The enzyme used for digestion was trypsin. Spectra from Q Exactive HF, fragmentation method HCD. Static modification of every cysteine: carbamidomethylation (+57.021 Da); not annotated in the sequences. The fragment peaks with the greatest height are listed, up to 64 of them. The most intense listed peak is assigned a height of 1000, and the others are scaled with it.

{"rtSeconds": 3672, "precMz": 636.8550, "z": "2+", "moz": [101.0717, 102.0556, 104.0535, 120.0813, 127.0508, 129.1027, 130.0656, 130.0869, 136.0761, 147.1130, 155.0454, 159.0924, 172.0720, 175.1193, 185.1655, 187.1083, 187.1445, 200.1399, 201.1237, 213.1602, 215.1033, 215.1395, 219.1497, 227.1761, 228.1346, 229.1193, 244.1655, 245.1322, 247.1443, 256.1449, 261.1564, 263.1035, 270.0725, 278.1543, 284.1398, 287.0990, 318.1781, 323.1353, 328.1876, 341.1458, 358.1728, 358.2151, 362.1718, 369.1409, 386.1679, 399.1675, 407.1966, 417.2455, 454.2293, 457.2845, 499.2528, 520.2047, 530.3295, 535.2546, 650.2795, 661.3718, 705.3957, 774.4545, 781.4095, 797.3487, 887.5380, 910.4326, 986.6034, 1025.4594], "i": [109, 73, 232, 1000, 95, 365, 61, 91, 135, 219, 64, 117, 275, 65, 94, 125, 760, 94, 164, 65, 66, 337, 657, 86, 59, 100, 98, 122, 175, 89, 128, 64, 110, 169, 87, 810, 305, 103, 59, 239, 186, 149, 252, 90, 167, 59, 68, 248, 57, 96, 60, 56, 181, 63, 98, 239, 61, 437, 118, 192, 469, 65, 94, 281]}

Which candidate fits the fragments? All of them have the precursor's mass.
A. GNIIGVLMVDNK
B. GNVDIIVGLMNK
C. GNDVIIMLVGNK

C, sequence GNDVIIMLVGNK. Count the b and y ions that match: 3 for A, 8 for B and 13 for C.

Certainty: high
Marked peaks:
287.10  b3
887.54  y8
774.45  y7
129.10  y1-H2O
318.18  y3
172.07  b2
417.25  y4
661.37  y6
104.05  M immonium
147.11  y1
358.17  a4
530.33  y5
386.17  b4
358.22  int(IIM)
261.16  y2
270.07  b3-NH3
457.28  int(VIIM)
986.60  y9
130.09  y1-NH3
369.14  b4-NH3
155.05  b2-NH3
499.25  b5
328.19  int(DVI)